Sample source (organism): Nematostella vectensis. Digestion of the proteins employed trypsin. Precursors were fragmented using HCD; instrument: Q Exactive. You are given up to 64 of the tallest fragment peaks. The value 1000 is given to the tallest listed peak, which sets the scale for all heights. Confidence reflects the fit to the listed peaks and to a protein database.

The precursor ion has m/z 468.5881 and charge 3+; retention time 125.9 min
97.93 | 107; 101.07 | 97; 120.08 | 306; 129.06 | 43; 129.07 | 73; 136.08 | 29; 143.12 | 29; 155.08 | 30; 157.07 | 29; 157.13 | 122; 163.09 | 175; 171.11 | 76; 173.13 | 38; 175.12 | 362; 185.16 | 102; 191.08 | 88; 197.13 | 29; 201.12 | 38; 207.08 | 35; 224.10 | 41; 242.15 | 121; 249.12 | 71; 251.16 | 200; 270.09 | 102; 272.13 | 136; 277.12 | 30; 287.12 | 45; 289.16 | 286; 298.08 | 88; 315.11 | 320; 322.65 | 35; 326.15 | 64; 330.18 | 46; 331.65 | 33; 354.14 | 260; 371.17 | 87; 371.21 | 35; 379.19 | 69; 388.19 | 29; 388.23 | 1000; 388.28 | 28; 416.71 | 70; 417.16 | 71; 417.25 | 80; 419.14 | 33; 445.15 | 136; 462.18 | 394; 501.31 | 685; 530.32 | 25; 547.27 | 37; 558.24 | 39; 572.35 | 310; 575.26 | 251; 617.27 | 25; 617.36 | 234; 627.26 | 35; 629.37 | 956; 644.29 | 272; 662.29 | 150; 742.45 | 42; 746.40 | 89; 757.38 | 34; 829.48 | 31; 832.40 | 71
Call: [+26.0157]-QC[+57.0215]FLSLGALVNR - fairly confident
Calculated monoisotopic mass: 1402.7391 Da
Precursor error: +2.4 ppm
Cleavages seen: 11 of 11
Source protein: Vitellogenin (NEMVEDRAFT_v1g205229, A7S177)
Position in protein: 515-526
Species: Nematostella vectensis
Order not shown by the fragments: none
Interpreted peaks: y1 175.12; y2 289.16; y3 388.23; y4 501.31; y4 2+ 251.16; y5 572.35; y6 629.37; y7 742.45; b1 155.08; b2 315.11; b3 462.18; b4 575.26; b5 662.29; b7 832.40; y2-NH3 272.13; y3-NH3 371.21; b2-NH3 298.08; b3-NH3 445.15; b4-NH3 558.24; b5-H2O 644.29; b6-H2O 757.38; a2 287.12; a4 547.27; int. GA 129.07; int. LG-CO 143.12; int. LG 171.11; int. LS-CO 173.13; int. LS 201.12; int. LGA 242.15; Q immonium 101.07; F immonium 120.08